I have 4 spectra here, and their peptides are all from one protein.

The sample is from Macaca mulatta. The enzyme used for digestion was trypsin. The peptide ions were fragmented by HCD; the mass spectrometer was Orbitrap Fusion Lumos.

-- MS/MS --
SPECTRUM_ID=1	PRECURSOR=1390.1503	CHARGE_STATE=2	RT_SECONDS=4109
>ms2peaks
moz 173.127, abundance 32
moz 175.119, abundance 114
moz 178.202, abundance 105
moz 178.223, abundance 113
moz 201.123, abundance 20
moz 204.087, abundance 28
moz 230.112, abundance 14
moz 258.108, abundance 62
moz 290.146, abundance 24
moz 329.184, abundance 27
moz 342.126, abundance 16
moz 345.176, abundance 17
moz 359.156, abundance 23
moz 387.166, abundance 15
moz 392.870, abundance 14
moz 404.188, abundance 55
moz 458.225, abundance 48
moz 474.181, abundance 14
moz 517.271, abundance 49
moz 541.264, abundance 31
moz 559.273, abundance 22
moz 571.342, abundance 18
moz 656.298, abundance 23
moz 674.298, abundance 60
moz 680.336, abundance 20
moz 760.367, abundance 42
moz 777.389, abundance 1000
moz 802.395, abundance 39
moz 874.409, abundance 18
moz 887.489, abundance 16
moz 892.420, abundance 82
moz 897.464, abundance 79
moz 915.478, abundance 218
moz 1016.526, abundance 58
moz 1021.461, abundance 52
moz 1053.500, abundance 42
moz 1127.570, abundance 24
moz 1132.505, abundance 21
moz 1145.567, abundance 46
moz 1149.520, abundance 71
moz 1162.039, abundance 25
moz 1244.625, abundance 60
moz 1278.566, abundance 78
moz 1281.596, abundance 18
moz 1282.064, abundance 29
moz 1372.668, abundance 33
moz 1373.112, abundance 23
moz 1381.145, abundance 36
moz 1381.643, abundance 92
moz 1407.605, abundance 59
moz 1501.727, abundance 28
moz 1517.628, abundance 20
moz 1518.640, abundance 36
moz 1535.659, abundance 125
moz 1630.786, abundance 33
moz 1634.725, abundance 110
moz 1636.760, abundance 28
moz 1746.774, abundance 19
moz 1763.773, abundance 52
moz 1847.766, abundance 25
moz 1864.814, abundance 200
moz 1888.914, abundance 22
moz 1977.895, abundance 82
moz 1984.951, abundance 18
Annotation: y1 +R = 175.119 | y2 +D = 290.146 | y3 +N = 404.188 | y4 +L = 517.271 | y5 +Y = 680.336 | y6 +P = 777.389 | y7 +D = 892.420 | y8 +E = 1021.461 | y9 +Q = 1149.520 | y10 +E = 1278.566 | y11 +E = 1407.605 | y12 +Q = 1535.659 | y13 +V = 1634.725 | y14 +E = 1763.773 | y15 +T = 1864.814 | y16 +I = 1977.895 | y17++ +K = 1053.500 | b2 +SL = 201.123 | b3 +Q = 329.184 | b4 +E = 458.225 | b5 +T = 559.273 | b6 +D = 674.298 | b7 +K = 802.395 | b8 +I = 915.478 | b9 +T = 1016.526 | b10 +E = 1145.567 | b11 +V = 1244.625 | b13 +QE = 1501.727 | b14 +E = 1630.786 | y3-NH3 = 387.166 | y6-NH3 = 760.367 | y7-H2O = 874.409 | y9-NH3 = 1132.505 | y12-NH3 = 1518.640 | b5-H2O = 541.264 | b8-H2O = 897.464 | b10-H2O = 1127.570 | a2 = 173.127 | a8 = 887.489 | precursor-H2O++ = 1381.145 | precursor-NH3++ = 1381.643 | internal-QE-CO = 230.112 | internal-QE = 258.108 | internal-EDP = 342.126 | internal-TDK = 345.176 | internal-QET = 359.156 | internal-QETD = 474.181
Candidate sequences:
* SLQETDKITEVQEEQEDPYLNDR - 0.99

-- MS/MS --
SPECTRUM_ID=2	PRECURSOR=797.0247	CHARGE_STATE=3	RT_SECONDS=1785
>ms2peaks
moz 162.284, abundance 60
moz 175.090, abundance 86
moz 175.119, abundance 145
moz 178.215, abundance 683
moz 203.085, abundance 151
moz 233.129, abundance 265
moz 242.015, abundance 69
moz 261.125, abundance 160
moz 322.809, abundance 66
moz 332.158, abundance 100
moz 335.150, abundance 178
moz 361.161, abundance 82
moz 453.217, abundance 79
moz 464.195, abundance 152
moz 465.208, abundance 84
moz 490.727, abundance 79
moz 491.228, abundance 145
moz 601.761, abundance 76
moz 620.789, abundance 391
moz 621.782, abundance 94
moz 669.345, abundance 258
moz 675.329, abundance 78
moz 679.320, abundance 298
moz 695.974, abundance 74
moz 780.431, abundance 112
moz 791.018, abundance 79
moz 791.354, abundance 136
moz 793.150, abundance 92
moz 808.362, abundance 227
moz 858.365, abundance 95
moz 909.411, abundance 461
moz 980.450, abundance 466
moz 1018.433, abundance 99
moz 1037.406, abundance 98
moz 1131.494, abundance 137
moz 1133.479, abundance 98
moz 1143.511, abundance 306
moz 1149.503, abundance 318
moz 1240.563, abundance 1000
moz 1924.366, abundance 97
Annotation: y1 +R = 175.119 | y2 +C[+57.0215] = 335.150 | y3 +E = 464.195 | y5 +SK = 679.320 | y6 +E = 808.362 | y7 +T = 909.411 | y8 +A = 980.450 | y8++ = 490.727 | y9 +Y = 1143.511 | y10 +P = 1240.563 | y10++ = 620.789 | y14++ = 858.365 | b2 +MA = 203.085 | b10 = 1149.503 | b14++ = 791.354 | b10-H2O = 1131.494 | a2 = 175.090 | precursor-H2O+++ = 791.018 | internal-PY-CO = 233.129 | internal-PY = 261.125 | internal-PYA = 332.158
Candidate sequences:
* MATNQKDC[+57.0215]SLPYATESKEC[+57.0215]R - 0.99

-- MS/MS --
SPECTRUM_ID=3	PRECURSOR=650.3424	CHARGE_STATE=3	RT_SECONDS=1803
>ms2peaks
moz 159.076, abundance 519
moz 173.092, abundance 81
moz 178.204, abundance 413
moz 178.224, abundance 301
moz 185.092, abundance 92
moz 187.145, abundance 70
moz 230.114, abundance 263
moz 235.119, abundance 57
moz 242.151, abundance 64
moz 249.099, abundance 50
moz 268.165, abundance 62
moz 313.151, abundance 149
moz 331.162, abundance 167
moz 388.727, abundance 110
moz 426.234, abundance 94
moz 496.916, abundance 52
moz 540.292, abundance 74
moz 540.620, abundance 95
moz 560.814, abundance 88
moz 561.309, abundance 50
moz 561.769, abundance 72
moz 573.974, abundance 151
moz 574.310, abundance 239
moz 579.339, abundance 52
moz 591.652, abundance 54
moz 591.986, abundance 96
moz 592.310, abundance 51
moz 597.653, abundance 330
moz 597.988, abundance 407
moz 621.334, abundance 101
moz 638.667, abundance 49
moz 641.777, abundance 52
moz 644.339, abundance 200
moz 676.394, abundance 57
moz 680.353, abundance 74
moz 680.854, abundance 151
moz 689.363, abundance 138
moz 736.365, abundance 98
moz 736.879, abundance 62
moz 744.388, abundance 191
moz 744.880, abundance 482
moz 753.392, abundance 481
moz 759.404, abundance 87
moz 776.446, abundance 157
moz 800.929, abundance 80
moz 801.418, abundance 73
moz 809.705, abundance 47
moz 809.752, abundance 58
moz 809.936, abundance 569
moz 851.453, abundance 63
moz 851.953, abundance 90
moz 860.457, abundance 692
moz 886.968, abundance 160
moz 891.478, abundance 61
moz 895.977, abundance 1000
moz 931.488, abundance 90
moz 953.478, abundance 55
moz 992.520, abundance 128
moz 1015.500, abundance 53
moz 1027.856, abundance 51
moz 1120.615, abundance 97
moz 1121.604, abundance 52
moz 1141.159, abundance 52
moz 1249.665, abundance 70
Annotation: y6 = 776.446 | y6++ = 388.727 | y7 +D = 891.478 | y8 +T = 992.520 | y9 +K = 1120.615 | y9++ = 560.814 | y10 +E = 1249.665 | y11++ +Q = 689.363 | y12++ +Q = 753.392 | y13++ +L = 809.936 | y14++ +T = 860.457 | y14+++ = 573.974 | y15++ +A = 895.977 | y15+++ = 597.653 | y16++ +A = 931.488 | y16+++ = 621.334 | b2 +SA = 159.076 | b3 +A = 230.114 | b4 +T = 331.162 | y11-H2O++ = 680.353 | y11-NH3++ = 680.854 | y12-H2O++ = 744.388 | y12-NH3++ = 744.880 | y13-H2O++ = 800.929 | y13-NH3++ = 801.418 | y14-H2O++ = 851.453 | y14-NH3++ = 851.953 | y15-H2O++ = 886.968 | b4-H2O = 313.151 | b5-H2O = 426.234 | precursor-H2O+++ = 644.339 | internal-AT = 173.092 | internal-LQ = 242.151 | y14+++ 13C = 574.310 | y15+++ 13C = 597.988
Candidate sequences:
* SAATLQQEKTDTVRC[+57.0215]IK - 0.99

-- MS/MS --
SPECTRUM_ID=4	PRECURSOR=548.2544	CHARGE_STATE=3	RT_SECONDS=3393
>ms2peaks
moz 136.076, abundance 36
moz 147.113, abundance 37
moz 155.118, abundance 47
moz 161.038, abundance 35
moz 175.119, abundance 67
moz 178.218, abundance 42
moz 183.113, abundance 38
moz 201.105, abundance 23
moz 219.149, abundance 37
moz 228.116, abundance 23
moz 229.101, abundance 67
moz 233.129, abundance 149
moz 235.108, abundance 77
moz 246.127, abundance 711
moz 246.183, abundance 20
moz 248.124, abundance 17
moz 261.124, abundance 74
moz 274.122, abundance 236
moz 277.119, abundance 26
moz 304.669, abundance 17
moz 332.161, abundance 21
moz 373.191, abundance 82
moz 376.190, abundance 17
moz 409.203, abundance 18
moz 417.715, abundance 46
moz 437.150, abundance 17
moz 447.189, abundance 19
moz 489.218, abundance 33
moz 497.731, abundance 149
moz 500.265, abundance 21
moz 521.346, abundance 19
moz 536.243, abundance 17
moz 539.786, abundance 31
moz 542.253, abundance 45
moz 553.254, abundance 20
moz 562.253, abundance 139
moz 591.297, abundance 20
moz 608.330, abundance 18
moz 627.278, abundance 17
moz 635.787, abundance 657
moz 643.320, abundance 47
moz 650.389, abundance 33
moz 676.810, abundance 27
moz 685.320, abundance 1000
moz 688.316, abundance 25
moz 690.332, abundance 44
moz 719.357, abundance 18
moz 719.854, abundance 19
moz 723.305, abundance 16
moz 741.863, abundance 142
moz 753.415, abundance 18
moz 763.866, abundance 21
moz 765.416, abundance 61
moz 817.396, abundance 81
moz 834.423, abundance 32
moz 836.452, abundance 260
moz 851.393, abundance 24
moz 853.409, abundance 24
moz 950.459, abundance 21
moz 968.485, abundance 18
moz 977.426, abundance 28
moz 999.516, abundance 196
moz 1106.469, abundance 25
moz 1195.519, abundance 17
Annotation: y1 +R = 175.119 | y4 +NYR = 608.330 | y4++ = 304.669 | y6 +PE = 834.423 | y6++ = 417.715 | y7++ +C[+57.0215] = 497.731 | y8++ +E = 562.253 | y9++ +F = 635.787 | y10++ +V = 685.320 | y11++ +L = 741.863 | b2 +C[+57.0215]L = 274.122 | b3 +V = 373.191 | y4-NH3 = 591.297 | y5-H2O = 719.357 | y6-NH3 = 817.396 | y6-NH3++ = 409.203 | y7-NH3 = 977.426 | y7-NH3++ = 489.218 | y8-NH3 = 1106.469 | y9-NH3++ = 627.278 | y10-NH3++ = 676.810 | a2 = 246.127 | precursor-H2O+++ = 542.253 | internal-FE = 277.119 | internal-VFE = 376.190 | internal-FEC[+57.0215] = 437.150 | imm. Y = 136.076
Candidate sequences:
* C[+57.0215]LVFEC[+57.0215]PENYRR - 0.99

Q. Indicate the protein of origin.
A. Fibulin-1 (FBLN1, F6PLV7).

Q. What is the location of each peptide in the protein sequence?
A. MATNQKDCSLPYATESKECR (43-62), SLQETDKITEVQEEQEDPYLNDR (157-179), CLVFECPENYRR (551-562), SAATLQQEKTDTVRCIK (563-579).

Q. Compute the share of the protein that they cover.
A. That is 72 of 703 residues, so 10%.